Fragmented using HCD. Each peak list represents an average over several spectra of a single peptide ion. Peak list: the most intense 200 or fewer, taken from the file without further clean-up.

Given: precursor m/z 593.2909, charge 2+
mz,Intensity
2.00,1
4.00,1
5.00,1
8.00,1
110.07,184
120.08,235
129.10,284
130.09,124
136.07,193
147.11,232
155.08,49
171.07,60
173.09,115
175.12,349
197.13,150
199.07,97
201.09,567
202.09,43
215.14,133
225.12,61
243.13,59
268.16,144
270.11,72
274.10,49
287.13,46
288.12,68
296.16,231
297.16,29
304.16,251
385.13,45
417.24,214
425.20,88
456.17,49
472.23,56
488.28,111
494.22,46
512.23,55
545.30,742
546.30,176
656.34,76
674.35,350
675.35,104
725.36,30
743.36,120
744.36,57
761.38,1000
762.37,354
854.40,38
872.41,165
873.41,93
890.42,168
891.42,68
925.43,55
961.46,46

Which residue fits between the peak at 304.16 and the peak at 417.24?
Observed difference: 113.08. Matching residue: leucine or isoleucine (L/I). Residue mass: 113.08.

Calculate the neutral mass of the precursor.
1184.567 Da. Working: subtract the proton mass 1.00728 from the m/z, then multiply by 2.

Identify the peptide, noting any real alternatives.
E[Glu->pyro-Glu]LAESEGAIER [very strong, 99%]

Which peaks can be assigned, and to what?
int(AE-CO) 173.09, y1 175.12, a2 197.13, int(AE) 201.09, int(AE) M+1 202.09, int(IE-CO) 215.14, b2 225.12, int(IE) 243.13, a3 268.16, int(AES-H2O) 270.11, int(SEG) 274.10, y2-NH3 287.13, int(AES) 288.12, b3 296.16, b3 M+1 297.16, y2 304.16, y3 417.24, b4 425.20, y9-H2O 2+ 472.23, y4 488.28, b5-H2O 494.22, b5 512.23, y5 545.30, y5 M+1 546.30, y6-H2O 656.34, y6 674.35, y6 M+1 675.35, y7-H2O 743.36, y7-H2O M+1 744.36, y7 761.38, y7 M+1 762.37, y8-H2O 872.41, y8-H2O M+1 873.41, y8 890.42, y8 M+1 891.42, y9 961.46